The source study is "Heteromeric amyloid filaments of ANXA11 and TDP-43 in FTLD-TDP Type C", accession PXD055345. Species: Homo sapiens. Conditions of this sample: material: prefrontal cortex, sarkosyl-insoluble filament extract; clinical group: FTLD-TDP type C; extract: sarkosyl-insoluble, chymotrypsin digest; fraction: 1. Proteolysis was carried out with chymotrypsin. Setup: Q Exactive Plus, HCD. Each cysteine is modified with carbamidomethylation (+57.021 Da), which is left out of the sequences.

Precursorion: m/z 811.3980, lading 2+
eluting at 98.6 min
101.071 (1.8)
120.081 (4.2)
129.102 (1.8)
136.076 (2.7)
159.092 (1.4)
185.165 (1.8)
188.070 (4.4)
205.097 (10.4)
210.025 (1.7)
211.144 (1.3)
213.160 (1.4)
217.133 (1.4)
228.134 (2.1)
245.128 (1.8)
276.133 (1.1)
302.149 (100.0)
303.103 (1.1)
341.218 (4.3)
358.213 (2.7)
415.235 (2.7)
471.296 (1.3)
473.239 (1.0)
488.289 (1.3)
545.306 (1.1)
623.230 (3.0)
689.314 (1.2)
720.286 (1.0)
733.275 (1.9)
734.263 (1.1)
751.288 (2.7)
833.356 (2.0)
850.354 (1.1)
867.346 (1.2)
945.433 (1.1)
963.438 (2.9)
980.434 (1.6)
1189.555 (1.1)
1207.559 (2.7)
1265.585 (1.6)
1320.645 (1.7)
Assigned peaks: 205.097 is y1; 302.149 is y2; 415.235 is y3; 213.160 is b2; 341.218 is b3; 488.289 is b4; 545.306 is b5; 963.438 is b9; 1207.559 is b11; 1320.645 is b12; 945.433 is b9-H2O; 1189.555 is b11-H2O; 185.165 is a2; 211.144 is int(LP); 217.133 is int(PF-CO); 228.134 is int(VQ); 245.128 is int(PF); 276.133 is int(QF); 358.213 is int(PFL); 473.239 is int(DPFL); 101.071 is Q immonium; 120.081 is F immonium; 159.092 is W immonium
Candidates:
  IVQFGSTDDPFLPW (0.99)
Elemental formula: C78H108N16O22
Monoisotopic mass: 1620.7824 Da
Share of listed intensity explained: 83%
Source protein: Serine hydrolase RBBP9 (RBBP9, O75884)
Protein positions: 130-143
Organism: Homo sapiens
Measured neutral mass: 1620.781 Da